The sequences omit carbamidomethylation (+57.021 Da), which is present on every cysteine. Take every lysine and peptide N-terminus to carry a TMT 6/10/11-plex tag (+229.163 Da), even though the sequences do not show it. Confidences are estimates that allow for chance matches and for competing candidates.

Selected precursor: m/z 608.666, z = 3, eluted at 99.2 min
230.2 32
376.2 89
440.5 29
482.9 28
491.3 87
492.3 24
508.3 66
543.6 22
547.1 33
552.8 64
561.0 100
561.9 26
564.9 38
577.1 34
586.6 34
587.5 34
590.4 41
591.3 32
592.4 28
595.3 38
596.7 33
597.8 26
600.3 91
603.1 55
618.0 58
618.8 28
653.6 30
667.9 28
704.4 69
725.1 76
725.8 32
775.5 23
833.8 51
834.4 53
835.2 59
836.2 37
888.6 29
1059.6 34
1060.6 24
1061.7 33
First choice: REGFCLQNVDK
Confidence in the match: 0.98
Not ruled out: n/a
PTMs: only the fixed ones
Formula: C73[13C]8H132N20[15N]2O23S
Share of listed intensity explained: 33%
Cleavages seen: 5 of 10
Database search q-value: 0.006
Residues whose order the peaks leave open: R1-C5, L6-Q7
Fragment annotation:
230.2 32 ?
376.2 89 y1
440.5 29 b5 2+
482.9 28 ?
491.3 87 y2
492.3 24 y2 isotope
508.3 66 ?
543.6 22 ?
547.1 33 ?
552.8 64 ?
561.0 100 b7 2+
561.9 26 ?
564.9 38 ?
577.1 34 ?
586.6 34 ?
587.5 34 ?
590.4 41 y3
591.3 32 ?
592.4 28 ?
595.3 38 ?
596.7 33 ?
597.8 26 ?
600.3 91 ?
603.1 55 ?
618.0 58 b8 2+
618.8 28 ?
653.6 30 ?
667.9 28 ?
704.4 69 y4
725.1 76 b10 2+
725.8 32 ?
775.5 23 ?
833.8 51 ?
834.4 53 ?
835.2 59 ?
836.2 37 ?
888.6 29 ?
1059.6 34 ?
1060.6 24 ?
1061.7 33 ?

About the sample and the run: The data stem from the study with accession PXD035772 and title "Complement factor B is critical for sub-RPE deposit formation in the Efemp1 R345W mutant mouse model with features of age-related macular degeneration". The sample material stems from Mus musculus. Digest: trypsin. Precursors were fragmented using CID; instrument: Orbitrap Fusion Lumos. Fragment masses are of low resolution, good to about 0.5 m/z.